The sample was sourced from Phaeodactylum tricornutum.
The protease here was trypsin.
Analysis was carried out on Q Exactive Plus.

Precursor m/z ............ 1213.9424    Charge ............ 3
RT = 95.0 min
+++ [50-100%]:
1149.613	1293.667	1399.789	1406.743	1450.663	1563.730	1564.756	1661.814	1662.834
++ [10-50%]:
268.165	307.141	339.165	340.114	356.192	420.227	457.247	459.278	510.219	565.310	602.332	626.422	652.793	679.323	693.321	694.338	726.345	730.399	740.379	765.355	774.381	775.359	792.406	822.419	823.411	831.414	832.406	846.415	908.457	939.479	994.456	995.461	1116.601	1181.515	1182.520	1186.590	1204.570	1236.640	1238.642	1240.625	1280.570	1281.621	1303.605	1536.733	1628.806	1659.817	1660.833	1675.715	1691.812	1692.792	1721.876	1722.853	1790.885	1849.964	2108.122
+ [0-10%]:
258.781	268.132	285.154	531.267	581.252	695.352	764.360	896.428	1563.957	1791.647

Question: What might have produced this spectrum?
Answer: FVDNEEDLRNAFIQVQSEVIGSPIFIMQLC[Carbamidomethyl]K - very strong

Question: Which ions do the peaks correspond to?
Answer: 307.141 (y2); 356.192 (int QVQ); 420.227 (y3); 531.267 (y4-NH3); 602.332 (int PIFIM); 679.323 (y5); 730.399 (int PIFIMQ); 792.406 (y6); 846.415 (b14 2+); 939.479 (y7); 1149.613 (y9); 1236.640 (y10); 1293.667 (y11); 1303.605 (b11); 1406.743 (y12); 1450.663 (b12); 1563.730 (b13); 1691.812 (b14); 1721.876 (y15); 1790.885 (b15); 1849.964 (y16)

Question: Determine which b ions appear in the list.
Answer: b11, b12, b13, b14 and b15.

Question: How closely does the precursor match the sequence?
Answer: Theoretical m/z = 1213.9444, thus error = -1.6 ppm.

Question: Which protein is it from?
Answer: Acetyl-coa carboxylase (ACC1, B7G7S4), residues 298 to 328.

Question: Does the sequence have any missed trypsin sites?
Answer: 1 in total, after R9.